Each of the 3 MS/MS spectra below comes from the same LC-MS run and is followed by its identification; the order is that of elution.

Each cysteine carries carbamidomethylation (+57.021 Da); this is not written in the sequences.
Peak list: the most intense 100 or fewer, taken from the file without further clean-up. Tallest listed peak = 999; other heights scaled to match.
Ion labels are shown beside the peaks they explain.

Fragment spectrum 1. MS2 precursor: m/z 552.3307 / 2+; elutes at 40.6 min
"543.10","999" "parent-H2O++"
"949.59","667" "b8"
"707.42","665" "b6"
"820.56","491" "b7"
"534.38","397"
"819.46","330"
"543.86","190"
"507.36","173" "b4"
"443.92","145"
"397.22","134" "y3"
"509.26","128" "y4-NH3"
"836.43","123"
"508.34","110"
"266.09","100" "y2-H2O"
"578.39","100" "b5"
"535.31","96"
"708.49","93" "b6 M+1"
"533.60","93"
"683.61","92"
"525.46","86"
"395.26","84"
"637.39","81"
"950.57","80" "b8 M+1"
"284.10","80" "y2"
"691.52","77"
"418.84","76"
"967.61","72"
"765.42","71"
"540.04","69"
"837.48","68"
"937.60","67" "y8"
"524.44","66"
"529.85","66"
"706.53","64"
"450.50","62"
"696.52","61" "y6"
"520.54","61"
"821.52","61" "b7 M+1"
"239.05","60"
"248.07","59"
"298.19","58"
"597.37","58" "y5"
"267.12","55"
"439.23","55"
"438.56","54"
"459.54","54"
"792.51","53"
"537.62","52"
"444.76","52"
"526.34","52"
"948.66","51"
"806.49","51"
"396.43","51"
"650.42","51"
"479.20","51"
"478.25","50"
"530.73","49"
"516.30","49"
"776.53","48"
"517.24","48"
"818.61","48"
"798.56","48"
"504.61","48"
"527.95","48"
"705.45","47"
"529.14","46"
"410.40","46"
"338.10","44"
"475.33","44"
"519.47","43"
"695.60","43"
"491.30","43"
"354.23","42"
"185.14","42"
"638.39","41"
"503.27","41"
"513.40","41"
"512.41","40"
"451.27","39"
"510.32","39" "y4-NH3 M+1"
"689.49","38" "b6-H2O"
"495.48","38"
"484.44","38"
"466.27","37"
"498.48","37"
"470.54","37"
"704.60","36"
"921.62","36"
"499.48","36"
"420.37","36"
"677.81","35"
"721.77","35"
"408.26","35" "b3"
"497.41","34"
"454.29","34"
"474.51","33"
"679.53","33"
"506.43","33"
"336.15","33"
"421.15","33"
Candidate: R(+10)QIVAELEK(+8)
Certainty: confident
PTMs: a heavy SILAC label on R1 and a heavy SILAC label on K9
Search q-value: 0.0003
Taxon: Staphylococcus aureus
Measured neutral mass: 1102.647 Da

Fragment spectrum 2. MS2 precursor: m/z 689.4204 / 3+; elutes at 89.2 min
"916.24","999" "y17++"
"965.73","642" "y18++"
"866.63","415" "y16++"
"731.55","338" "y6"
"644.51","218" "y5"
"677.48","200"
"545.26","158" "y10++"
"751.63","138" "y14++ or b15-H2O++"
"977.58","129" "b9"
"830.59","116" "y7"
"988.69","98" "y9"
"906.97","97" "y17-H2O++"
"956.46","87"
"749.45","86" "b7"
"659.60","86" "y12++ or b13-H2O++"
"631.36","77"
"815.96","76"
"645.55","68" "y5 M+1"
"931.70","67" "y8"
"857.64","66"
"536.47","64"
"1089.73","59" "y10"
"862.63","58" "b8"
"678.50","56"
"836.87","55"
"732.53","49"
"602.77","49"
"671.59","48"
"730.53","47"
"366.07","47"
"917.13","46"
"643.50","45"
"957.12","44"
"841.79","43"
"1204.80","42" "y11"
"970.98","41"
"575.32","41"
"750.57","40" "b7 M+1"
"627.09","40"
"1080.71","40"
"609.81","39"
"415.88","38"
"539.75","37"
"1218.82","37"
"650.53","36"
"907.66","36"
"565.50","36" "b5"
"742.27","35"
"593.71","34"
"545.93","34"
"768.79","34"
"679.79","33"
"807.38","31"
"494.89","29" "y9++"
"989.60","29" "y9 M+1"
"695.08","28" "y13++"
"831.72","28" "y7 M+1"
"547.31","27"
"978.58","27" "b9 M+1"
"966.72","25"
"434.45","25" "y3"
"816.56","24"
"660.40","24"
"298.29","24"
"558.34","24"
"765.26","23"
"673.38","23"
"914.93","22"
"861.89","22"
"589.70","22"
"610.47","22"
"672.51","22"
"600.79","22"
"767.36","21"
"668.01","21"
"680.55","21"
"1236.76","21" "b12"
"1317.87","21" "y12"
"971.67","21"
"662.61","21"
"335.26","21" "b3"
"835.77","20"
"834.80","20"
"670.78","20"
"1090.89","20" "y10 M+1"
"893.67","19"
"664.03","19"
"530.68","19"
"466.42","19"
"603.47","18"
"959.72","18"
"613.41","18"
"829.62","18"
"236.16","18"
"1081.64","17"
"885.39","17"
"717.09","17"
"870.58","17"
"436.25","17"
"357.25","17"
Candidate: K(+8)VVTELALDTGTVSPLLK(+8)R(+10)
Certainty: confident
PTMs: a heavy SILAC label on K1, a heavy SILAC label on K18 and a heavy SILAC label on R19
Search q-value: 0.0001
Taxon: Staphylococcus aureus
Measured neutral mass: 2065.239 Da

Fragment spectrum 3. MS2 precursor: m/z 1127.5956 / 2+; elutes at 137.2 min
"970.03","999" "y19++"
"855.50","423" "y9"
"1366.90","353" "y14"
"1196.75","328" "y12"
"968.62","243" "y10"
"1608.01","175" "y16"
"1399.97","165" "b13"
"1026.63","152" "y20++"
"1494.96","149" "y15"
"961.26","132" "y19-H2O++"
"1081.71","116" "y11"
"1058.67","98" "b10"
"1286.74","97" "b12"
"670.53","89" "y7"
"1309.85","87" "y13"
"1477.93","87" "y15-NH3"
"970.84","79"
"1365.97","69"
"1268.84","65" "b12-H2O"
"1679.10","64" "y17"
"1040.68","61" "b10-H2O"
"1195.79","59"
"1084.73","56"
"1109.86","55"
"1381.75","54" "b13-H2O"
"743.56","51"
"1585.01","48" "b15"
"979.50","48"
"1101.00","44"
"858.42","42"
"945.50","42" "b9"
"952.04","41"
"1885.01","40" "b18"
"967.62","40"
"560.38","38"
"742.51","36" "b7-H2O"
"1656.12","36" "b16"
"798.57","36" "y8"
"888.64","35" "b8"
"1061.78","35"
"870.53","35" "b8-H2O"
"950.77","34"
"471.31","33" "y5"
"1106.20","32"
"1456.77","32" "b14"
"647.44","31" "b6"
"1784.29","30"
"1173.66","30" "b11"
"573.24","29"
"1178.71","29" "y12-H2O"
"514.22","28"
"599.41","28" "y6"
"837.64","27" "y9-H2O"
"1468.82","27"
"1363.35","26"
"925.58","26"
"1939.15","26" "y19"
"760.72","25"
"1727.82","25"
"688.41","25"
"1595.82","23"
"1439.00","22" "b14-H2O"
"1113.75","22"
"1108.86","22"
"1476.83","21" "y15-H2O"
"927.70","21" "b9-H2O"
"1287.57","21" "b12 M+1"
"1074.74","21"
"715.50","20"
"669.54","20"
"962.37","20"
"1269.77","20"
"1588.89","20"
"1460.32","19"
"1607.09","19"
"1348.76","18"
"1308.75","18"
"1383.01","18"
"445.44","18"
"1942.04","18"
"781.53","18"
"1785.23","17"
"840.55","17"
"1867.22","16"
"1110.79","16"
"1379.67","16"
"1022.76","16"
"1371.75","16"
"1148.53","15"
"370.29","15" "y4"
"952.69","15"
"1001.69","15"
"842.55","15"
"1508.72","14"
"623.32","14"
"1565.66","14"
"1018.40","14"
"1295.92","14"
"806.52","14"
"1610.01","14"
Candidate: DSIPYALQGIDILGQAQTGTGK(+8)
Certainty: confident
PTMs: a heavy SILAC label on K22
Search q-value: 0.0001
Taxon: Staphylococcus aureus
Measured neutral mass: 2253.177 Da

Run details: Organism of origin: Staphylococcus aureus subsp. aureus str. Newman. The protease here was trypsin. For these spectra the fragmentation method was CID. Expect fragment mass errors of up to 0.5 m/z.